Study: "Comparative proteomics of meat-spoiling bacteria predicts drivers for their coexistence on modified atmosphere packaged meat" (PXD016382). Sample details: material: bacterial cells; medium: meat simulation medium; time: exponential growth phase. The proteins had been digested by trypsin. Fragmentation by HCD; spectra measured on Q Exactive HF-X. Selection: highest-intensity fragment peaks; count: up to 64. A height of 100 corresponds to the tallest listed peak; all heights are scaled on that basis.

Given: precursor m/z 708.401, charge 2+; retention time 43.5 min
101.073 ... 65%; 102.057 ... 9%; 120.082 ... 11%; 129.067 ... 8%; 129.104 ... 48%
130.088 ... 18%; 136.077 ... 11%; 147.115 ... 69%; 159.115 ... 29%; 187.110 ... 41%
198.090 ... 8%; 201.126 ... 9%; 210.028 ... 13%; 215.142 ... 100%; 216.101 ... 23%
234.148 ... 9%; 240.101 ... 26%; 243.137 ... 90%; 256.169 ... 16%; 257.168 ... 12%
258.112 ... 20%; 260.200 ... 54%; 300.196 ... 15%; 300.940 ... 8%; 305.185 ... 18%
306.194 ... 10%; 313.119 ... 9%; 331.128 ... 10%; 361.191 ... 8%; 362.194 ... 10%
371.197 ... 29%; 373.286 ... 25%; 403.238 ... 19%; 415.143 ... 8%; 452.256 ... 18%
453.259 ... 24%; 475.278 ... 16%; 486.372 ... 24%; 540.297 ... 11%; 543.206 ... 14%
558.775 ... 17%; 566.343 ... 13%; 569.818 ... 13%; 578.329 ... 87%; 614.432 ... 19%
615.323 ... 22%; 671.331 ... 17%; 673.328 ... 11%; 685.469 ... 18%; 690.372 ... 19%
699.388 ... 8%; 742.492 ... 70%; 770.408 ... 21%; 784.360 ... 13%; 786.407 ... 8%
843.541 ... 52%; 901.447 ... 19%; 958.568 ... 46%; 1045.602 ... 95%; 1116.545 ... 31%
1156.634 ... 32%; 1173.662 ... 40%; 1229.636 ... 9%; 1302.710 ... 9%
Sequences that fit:
#1 IEQSDTGAQLIIK, 99%
Modifications: none
Monoisotopic mass: 1414.7668 Da
Share of listed intensity explained: 68%
Backbone bonds with an ion: 12 of 12
Measured neutral mass: 1414.787 Da
Residues whose order the peaks leave open: none
Ion assignments:
147.115: y1
260.200: y2
373.286: y3
486.372: y4
614.432: y5
685.469: y6
742.492: y7
843.541: y8
958.568: y9
1045.602: y10
1173.662: y11
1302.710: y12
243.137: b2
371.197: b3
129.104: y1-H2O
130.088: y1-NH3
1156.634: y11-NH3
578.329: y11-H2O^2
784.360: b8-H2O
215.142: a2
699.388: parent-H2O^2
129.067: int GA
198.090: int QS-H2O
216.101: int QS
240.101: int EQ-H2O
258.112: int EQ
313.119: int QSD-H2O
331.128: int QSD
101.073: imm Q
102.057: imm E